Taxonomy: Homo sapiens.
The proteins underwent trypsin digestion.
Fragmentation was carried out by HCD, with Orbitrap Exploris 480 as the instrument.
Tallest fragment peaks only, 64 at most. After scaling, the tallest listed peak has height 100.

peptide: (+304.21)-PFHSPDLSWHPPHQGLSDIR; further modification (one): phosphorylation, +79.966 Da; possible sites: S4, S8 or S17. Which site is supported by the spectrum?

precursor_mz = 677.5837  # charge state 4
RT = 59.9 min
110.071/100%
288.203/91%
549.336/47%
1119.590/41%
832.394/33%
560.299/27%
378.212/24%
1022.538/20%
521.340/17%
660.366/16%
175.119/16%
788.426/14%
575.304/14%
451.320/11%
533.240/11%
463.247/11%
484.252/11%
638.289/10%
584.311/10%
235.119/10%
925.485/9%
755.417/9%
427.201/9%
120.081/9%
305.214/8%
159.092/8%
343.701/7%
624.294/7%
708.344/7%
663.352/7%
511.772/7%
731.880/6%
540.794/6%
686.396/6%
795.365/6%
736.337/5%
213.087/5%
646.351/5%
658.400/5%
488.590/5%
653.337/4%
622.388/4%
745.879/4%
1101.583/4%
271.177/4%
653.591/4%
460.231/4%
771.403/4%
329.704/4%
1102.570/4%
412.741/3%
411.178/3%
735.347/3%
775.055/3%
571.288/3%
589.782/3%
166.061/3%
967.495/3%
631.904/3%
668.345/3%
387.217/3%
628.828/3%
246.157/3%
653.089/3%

Judged by b4++ at 427.201, b6++ at 533.240 and b7++ at 589.782, the fit is to S4 and not to S8. The observation of y10++ at 560.299, y9 at 1022.538 and y10 at 1119.590 is consistent with S4 and inconsistent with S17. The modified site is S4, giving (+304.21)-PFHS(+79.97)PDLSWHPPHQGLSDIR.

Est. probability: 0.99
Matched peaks:
  110.07 imm(H)
  120.08 imm(F)
  159.09 imm(W)
  175.12 y1
  213.09 internal-PD
  235.12 internal-HP
  271.18 y2-NH3
  288.20 y2
  305.21 whole tag
  343.70 b3++
  378.21 b4-H3PO4++
  411.18 internal-SWH
  427.20 b4++
  460.23 internal-PPHQ
  463.25 y8++
  484.25 b6-H3PO4++
  511.77 y9++
  521.34 a2
  533.24 b6++
  540.79 b7-H3PO4++
  549.34 b2
  560.30 y10++
  584.31 b8-H3PO4++
  589.78 b7++
  624.29 b8-H2O++
  628.83 y11++
  653.09 p-H3PO4++++
  653.34 p-H3PO4++++ isotope
  653.59 p-H3PO4++++ 2nd isotope
  658.40 a3
  660.37 y6
  686.40 b3
  736.34 internal-PDLSWH
  745.88 b10-H3PO4++
  755.42 b4-H3PO4
  771.40 y7-NH3
  788.43 y7
  925.49 y8
  967.50 b6-H3PO4
  1022.54 y9
  1101.58 y10-H2O
  1102.57 y10-NH3
  1119.59 y10